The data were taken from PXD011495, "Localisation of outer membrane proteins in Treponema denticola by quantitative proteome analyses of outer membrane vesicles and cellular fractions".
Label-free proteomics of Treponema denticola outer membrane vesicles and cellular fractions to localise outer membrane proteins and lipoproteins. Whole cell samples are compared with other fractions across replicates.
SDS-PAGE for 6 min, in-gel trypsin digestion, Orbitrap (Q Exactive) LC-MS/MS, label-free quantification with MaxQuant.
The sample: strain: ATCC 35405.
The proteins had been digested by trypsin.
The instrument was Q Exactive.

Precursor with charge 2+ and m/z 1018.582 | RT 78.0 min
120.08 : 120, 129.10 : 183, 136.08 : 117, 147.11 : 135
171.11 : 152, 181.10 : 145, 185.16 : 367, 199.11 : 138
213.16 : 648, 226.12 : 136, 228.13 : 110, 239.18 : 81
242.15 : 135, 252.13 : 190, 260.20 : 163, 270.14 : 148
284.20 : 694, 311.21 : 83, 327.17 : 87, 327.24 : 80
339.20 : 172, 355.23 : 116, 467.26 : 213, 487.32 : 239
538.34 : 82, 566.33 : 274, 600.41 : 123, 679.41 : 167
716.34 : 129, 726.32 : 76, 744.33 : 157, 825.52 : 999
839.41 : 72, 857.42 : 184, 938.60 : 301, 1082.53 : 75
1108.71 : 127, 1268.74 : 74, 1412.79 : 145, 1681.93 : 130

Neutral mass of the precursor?
Neutral mass = 2 × (m/z − 1.00728) = 2035.149 Da.

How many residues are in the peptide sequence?
It contains 22 residues.

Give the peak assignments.
y1-18 = 129.10, y1 = 147.11, internal-VA = 171.11, internal-PT-18 = 181.10, a2 = 185.16, internal-PT = 199.11, b2 = 213.16, internal-PGA = 226.12, internal-GAV = 228.13, internal-VAA = 242.15, internal-APT-18 = 252.13, y2 = 260.20, internal-APT = 270.14, b3 = 284.20, internal-PTAG = 327.17, a4 = 327.24, internal-VAAP = 339.20, b4 = 355.23, internal-PGAIGA = 467.26, y5 = 487.32, y6 = 600.41, y9 = 825.52, y10 = 938.60, y12 = 1108.71, y13 = 1268.74, y15 = 1412.79, y18 = 1681.93

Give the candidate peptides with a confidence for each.
IVAAPTAGSC[Carbamidomethyl]GILPGAIGAVLK 0.99

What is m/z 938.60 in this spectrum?
The signal at m/z 938.60 corresponds to y10, namely the last 10 residues (LPGAIGAVLK), charge 1+.

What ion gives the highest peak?
The peak at m/z 825.52 is the ion y9, which here means the last 9 residues (PGAIGAVLK), charge 1+.

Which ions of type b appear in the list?
b2, b3 and b4.